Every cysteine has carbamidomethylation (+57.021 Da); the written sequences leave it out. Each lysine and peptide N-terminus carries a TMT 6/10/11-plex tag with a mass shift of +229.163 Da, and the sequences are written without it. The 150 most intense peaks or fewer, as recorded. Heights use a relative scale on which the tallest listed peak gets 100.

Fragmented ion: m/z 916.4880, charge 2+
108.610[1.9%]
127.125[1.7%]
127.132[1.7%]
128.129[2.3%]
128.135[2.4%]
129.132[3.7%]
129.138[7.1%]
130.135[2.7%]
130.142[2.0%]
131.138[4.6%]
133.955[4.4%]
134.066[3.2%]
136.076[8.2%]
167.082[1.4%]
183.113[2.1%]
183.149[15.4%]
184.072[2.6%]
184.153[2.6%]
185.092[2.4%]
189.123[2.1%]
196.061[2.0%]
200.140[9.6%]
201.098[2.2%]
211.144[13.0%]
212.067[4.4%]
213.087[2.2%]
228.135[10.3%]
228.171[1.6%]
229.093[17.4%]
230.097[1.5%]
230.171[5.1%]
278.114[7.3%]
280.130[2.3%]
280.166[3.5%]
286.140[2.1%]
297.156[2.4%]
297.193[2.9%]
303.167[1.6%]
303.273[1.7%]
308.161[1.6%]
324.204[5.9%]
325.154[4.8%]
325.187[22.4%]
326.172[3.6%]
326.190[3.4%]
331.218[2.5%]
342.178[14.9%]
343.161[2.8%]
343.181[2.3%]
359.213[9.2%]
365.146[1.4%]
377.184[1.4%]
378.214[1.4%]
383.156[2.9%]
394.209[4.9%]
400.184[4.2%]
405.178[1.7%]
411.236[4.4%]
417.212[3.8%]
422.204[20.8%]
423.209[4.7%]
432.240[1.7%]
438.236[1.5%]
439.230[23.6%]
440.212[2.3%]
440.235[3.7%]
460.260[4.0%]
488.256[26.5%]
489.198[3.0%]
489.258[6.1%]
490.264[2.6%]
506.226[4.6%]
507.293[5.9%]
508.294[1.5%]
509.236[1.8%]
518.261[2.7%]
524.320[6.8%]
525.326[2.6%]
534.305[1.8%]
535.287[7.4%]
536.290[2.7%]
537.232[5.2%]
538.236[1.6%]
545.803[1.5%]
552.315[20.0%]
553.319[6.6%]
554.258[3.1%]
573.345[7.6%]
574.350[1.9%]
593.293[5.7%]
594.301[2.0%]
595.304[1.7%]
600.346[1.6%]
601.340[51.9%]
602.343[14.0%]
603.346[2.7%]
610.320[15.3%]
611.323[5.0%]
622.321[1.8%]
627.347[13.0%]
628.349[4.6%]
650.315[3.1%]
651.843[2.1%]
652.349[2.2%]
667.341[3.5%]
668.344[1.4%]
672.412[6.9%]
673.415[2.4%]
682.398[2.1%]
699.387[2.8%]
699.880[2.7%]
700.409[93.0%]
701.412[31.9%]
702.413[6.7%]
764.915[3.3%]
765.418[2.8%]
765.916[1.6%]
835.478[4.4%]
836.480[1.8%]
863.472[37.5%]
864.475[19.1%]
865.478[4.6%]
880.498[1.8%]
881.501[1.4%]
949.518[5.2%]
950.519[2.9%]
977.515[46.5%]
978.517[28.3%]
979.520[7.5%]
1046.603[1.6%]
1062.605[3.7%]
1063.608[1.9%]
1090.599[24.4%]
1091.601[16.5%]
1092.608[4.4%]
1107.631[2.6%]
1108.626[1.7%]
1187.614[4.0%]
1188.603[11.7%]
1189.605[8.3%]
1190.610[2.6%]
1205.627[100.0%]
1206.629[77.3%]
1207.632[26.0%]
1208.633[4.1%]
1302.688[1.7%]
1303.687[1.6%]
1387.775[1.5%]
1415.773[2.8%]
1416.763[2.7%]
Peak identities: 189.123 y_2 +LG, 303.167 y_3 +N, 417.212 y_4 +N, 627.347 y_6 +PL, 359.213 b_1 +E, 488.256 b_2 +E, 601.340 b_3 +L, 700.409 b_4 +V, 863.472 b_5 +Y, 977.515 b_6 +N, 1090.599 b_7 +L, 1205.627 b_8 +D, 1302.688 b_9 +P, 1415.773 b_10 +L, 286.140 y_3-NH3, 400.184 y_4-NH3, 610.320 y_6-NH3, 682.398 b_4-H2O, 1187.614 b_8-H2O, 1188.603 b_8-NH3, 331.218 a_1, 460.260 a_2, 573.345 a_3, 672.412 a_4, 835.478 a_5, 949.518 a_6, 1062.605 a_7, 1387.775 a_10, 183.149 int PL-CO, 185.092 int DP-CO, 200.140 int NL-CO, 201.098 int NN-CO, 211.144 int PL, 213.087 int DP, 228.135 int NL, 229.093 int NN, 278.114 int YN, 325.187 int PLN, 326.172 int LDP, 342.178 int LNN, 343.161 int NLD, 377.184 int VYN, 439.230 int PLNN, 440.212 int NLDP, 490.264 int LVYN, 506.226 int YNLD, 552.315 int PLNNL, 136.076 Imm-Y, 230.171 intact tag, 127.125 reporter, 127.132 reporter, 128.129 reporter, 128.135 reporter, 129.132 reporter, 129.138 reporter, 130.135 reporter, 130.142 reporter, 131.138 reporter, 184.153 int PL-CO isotope, 230.097 int NN isotope, 326.190 int PLN isotope, 343.181 int LNN isotope, 440.235 int PLNN isotope, 489.258 b_2 isotope, 553.319 int PLNNL isotope, 574.350 a_3 isotope, 602.343 b_3 isotope, 603.346 b_3 2nd isotope, 611.323 y_6-NH3 isotope, 628.349 y_6 isotope, 673.415 a_4 isotope, 701.412 b_4 isotope, 702.413 b_4 2nd isotope, 836.480 a_5 isotope, 864.475 b_5 isotope, 865.478 b_5 2nd isotope, 950.519 a_6 isotope, 978.517 b_6 isotope, 979.520 b_6 2nd isotope, 1063.608 a_7 isotope, 1091.601 b_7 isotope, 1092.608 b_7 2nd isotope, 1189.605 b_8-NH3 isotope, 1190.610 b_8-NH3 2nd isotope, 1206.629 b_8 isotope, 1207.632 b_8 2nd isotope, 1208.633 b_8 3rd isotope, 1303.687 b_9 isotope
Call: EELVYNLDPLNNLG
Confidence: about even
Could also be: EEIVYNLDPLNNLG (about even)
These differ only by I and L, which have the same mass.

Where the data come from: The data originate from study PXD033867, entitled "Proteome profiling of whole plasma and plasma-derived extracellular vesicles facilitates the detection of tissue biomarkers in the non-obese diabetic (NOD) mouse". The biological material was derived from Mus musculus. Plasma depleted of albumin, transferrin and IgG, TMT 10-plex labelled, peptides fractionated by HiRIEF (IPG 3-10), then LC-MS/MS on Q Exactive HF. Sample details: strain: NOD; fraction: HiRIEF fraction 01. Digestion protease: trypsin. MS/MS on Q Exactive HF, fragmentation by HCD.